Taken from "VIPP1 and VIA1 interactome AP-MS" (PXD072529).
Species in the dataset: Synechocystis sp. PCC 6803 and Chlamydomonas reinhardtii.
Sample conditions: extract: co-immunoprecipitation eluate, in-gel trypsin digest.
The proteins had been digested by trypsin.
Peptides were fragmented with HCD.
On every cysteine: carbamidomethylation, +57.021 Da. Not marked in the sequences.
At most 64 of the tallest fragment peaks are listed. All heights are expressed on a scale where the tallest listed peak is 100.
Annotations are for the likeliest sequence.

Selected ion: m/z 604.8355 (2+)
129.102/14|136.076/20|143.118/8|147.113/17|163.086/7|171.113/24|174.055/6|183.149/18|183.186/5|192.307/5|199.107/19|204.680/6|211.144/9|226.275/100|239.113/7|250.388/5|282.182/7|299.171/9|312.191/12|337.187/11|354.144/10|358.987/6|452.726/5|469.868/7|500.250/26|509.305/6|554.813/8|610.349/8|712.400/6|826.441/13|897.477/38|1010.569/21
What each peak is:
- y1-H2O, 129.102
- imm Y, 136.076
- y1, 147.113
- a2, 171.113
- internal PL-CO, 183.149
- b2, 199.107
- internal PL, 211.144
- internal PLA, 282.182
- internal LAN, 299.171
- b3, 312.191
- y2, 337.187
- internal YW[Trp->Kynurenin], 354.144
- y3, 500.250
- internal PLANL, 509.305
- b6, 610.349
- y5, 712.400
- y6, 826.441
- y7, 897.477
- y8, 1010.569
Interpretation: TPLANLVYW[Trp->Kynurenin]K 0.90
Modifications: oxidation to kynurenine on W9; Chemical formula: C58H89N13O15; Calculated monoisotopic mass: 1207.6601 Da; Precursor mass error: -3.0 ppm; Backbone bonds with an ion: 8 of 9; Source protein: Photosystem I P700 chlorophyll a apoprotein A2 (psaB, P09144); Position in protein: 686-695; Species: Chlamydomonas reinhardtii; Precursor neutral mass: 1207.656 Da